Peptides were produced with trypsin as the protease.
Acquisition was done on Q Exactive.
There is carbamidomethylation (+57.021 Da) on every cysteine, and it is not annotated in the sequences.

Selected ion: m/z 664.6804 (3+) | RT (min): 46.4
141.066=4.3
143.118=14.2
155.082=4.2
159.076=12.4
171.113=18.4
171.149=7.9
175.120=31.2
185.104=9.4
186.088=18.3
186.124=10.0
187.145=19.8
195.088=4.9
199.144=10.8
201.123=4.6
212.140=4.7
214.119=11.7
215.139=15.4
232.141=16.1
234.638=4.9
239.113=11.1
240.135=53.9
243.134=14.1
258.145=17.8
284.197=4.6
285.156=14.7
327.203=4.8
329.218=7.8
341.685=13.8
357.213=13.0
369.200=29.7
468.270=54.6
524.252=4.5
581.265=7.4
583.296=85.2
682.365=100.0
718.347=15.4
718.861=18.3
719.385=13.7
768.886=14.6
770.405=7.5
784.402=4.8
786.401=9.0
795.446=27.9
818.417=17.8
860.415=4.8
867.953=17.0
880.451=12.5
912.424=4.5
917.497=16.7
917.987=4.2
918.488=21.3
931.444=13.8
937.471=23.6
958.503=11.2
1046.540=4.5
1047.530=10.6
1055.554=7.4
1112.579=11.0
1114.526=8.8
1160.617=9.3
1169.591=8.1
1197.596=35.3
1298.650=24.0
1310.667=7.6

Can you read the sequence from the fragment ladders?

Precursor m/z = 664.6804, charge = 3+, neutral mass = 1991.019 Da.

The y ions, taken from the C-terminus, build up from water plus a proton (19.018):
y1 175.120: +156.102 = R
y2 232.141: +57.021 = G
y3 369.200: +137.059 = H
y4 468.270: +99.070 = V
y5 583.296: +115.026 = D
y6 682.365: +99.069 = V
y7 795.446: +113.081 = L/I
y8 958.503: +163.057 = Y
y9 1055.554: +97.051 = P
y10 1112.579: +57.025 = G
y? 1298.650: +186.071 = tentatively W, or A + D, or E + G, order unknown
Step from the final y ion to the whole peptide (MH+): 693.38 = a gap that this step does not resolve

b series, N-terminal residue first, counted from a proton (1.007):
b2 159.076: +158.069 = tentatively A + S, or G + T, order unknown
b3 258.145: +99.069 = V
b4 357.213: +99.068 = V
b? 880.451: +523.238 = a gap that this step does not resolve
b? 937.471: +57.020 = G
b? 1197.596: +260.125 = tentatively L/I + M(+15.99), or P + Y, order unknown
b? 1310.667: +113.071 = L/I

The complement of y 1298.650 lies 337.17 from b 357.213: a gap that this step does not resolve

Result: [gap 158.069]VV[gap 337.17][gap 186.071]GPYLVDVHGR, incomplete where a mass is shown. Read L as L or I.

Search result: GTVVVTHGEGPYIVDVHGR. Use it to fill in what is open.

The gap of 158.069 is GT, calculated 158.069.
The gap of 337.17 is VTH, calculated 337.175.
The gap of 186.071 is GE, calculated 186.064.
Whole peptide: calculated 1991.022 Da, measured 1991.019.

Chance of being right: 0.99
Fragment assignments: 141.07: b2-H2O, 155.08: internal GP, 159.08: b2, 171.15: internal VV-CO, 175.12: y1, 185.10: y3^2+, 195.09: internal HG, 199.14: internal VV, 201.12: internal TV, 232.14: y2, 234.64: y4^2+, 239.11: internal TH, 240.14: b3-H2O, 258.15: b3, 329.22: a4, 341.69: y6^2+, 357.21: b4, 369.20: y3, 468.27: y4, 583.30: y5, 682.37: y6, 718.35: y13^2+, 768.89: y14^2+, 795.45: y7, 818.42: y15^2+, 867.95: y16^2+, 880.45: b9, 917.50: y17^2+, 937.47: b10, 958.50: y8, 1055.55: y9, 1112.58: y10, 1169.59: a12, 1197.60: b12, 1298.65: y12, 1310.67: b13